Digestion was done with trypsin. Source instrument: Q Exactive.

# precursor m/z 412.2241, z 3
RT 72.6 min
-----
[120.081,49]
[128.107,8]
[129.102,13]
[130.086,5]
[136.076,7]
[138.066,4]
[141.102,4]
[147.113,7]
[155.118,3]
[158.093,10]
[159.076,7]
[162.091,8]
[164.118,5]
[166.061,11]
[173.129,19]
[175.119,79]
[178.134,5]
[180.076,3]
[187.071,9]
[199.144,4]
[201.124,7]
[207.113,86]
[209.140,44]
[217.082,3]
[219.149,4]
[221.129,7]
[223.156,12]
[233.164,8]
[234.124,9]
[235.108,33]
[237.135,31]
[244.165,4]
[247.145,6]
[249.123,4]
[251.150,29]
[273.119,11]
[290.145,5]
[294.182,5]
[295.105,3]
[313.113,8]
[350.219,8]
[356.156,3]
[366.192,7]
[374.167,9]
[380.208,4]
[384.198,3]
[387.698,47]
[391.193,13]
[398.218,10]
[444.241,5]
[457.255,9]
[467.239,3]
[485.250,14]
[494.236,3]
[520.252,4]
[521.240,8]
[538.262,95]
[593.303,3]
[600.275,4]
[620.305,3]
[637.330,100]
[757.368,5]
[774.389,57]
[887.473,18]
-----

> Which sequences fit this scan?
ISFLHVFTDR
Match confidence: very strong

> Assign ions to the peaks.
{"y1+": 175.12, "y2+": 290.15, "y3+": 391.19, "y4+": 538.26, "y5+": 637.33, "y6+": 774.39, "y6++": 387.70, "y7+": 887.47, "y7++": 444.24, "b2+": 201.12, "y1-NH3+": 158.09, "y2-NH3+": 273.12, "y3-NH3+": 374.17, "y4-H2O+": 520.25, "y4-NH3+": 521.24, "y5-NH3+": 620.31, "y6-NH3+": 757.37, "a2+": 173.13, "internal SF-CO": 207.11, "internal HV-CO": 209.14, "internal TD": 217.08, "internal VF-CO": 219.15, "internal FT-CO": 221.13, "internal LH-CO": 223.16, "internal SF": 235.11, "internal HV": 237.14, "internal VF": 247.15, "internal FT": 249.12, "internal LH": 251.15, "internal LHV": 350.22, "internal FLH": 398.22, "internal SFLH": 485.25, "immonium F": 120.08}

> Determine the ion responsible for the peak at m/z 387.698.
mz=387.698; ion=y6++; description=the last 6 residues (HVFTDR), charge 2+

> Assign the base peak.
The ion y5+ gives the peak at m/z 637.330; it corresponds to the last 5 residues (VFTDR), charge 1+.